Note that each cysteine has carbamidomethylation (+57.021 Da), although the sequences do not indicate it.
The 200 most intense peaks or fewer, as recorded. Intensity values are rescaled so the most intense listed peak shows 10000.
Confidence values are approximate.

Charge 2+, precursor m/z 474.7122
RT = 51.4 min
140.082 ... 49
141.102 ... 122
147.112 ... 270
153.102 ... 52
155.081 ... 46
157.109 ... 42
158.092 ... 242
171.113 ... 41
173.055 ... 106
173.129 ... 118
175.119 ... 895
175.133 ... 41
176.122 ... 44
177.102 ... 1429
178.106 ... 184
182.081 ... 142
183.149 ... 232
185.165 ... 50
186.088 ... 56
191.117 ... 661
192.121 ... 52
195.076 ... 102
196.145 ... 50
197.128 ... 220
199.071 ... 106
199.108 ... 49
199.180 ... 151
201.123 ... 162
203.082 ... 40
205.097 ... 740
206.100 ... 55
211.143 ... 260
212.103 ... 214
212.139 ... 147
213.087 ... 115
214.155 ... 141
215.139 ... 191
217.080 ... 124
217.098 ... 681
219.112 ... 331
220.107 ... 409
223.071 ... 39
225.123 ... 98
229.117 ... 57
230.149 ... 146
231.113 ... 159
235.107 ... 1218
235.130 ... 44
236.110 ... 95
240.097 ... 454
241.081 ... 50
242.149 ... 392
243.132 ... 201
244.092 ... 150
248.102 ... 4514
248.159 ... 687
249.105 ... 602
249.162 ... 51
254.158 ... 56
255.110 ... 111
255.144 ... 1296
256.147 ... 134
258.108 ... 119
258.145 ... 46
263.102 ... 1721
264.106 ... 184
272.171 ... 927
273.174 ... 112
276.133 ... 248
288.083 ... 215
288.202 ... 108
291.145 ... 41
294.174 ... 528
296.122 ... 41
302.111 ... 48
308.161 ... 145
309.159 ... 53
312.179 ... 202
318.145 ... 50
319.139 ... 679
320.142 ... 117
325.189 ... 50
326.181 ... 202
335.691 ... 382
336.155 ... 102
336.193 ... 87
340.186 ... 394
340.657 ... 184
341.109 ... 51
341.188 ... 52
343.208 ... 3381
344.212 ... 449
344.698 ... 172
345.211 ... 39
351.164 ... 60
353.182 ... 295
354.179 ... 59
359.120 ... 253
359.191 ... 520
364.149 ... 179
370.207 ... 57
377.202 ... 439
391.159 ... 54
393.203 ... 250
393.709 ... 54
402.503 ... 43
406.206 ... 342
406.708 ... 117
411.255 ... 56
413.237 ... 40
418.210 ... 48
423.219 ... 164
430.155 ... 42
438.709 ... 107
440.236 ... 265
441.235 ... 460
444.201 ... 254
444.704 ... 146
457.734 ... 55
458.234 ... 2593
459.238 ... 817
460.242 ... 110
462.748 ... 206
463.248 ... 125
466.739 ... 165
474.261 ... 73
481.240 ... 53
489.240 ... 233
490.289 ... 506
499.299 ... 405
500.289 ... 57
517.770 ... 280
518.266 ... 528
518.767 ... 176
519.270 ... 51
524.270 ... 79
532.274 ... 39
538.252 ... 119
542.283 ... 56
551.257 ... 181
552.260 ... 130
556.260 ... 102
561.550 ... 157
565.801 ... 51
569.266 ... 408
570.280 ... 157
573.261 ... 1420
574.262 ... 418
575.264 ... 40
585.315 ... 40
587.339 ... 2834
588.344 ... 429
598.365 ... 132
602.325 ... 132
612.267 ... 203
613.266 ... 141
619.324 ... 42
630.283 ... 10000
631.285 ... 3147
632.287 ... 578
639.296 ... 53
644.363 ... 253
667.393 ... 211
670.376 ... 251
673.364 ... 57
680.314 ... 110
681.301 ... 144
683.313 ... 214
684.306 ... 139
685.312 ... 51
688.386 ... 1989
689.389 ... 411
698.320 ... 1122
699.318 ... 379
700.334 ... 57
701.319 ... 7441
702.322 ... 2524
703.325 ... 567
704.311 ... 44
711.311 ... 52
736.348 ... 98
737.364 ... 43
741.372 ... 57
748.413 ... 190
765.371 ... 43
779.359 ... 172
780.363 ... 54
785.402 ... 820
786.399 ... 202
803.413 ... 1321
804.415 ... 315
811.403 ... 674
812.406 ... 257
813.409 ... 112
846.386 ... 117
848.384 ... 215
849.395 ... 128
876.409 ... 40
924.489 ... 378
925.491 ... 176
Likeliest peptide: [Carbamyl]-GFAGDDAPR (very strong, 99%)
Mods: carbamylation on the N-terminus
Calculated monoisotopic mass: 947.4097 Da
Error: +0.1 ppm
Backbone bonds with an ion: 8 of 8
Observed mass: 947.410 Da
Order not fixed by the main ion series: none
Peaks accounted for:
ion	m/z
y6	630.283
y7	701.319
b2	248.102
y3	343.208
y6 isotope	631.285
y4	458.234
y7 isotope	702.322
y5	573.261
y2-NH3	255.144
y2	272.171
y1	175.119
y4 isotope	459.238
b3	319.139
internal FA-CO	191.117
b2 isotope	249.105
y6 2nd isotope	632.287
y7 2nd isotope	703.325
y3 isotope	344.212
y5 isotope	574.262
a2	220.107
internal FA	219.112
internal AGDD	359.120
internal FAG	276.133
y1-NH3	158.092
y8	848.384
internal GDD	288.083
y7-H2O	683.313
y6-H2O	612.267
y3-NH3	326.181
internal AGD	244.092
y6-H2O isotope	613.266
y2-NH3 isotope	256.147
y8 isotope	849.395
b3 isotope	320.142
y2 isotope	273.174
y4 2nd isotope	460.242
internal GD	173.055
y7 2+	351.164
y2-H2O	254.158
internal FAGD	391.159
internal FA-CO isotope	192.121
y1 isotope	176.122
y1-H2O	157.109
a3	291.145
y5 2nd isotope	575.264

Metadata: In terms of species, the sample is from Homo sapiens. Sample details: strain: NB4; material: cells; medium: RPMI-1640; method: label-free nanoLC-MS/MS, Q Exactive, Top10 HCD. Fragmentation used: HCD.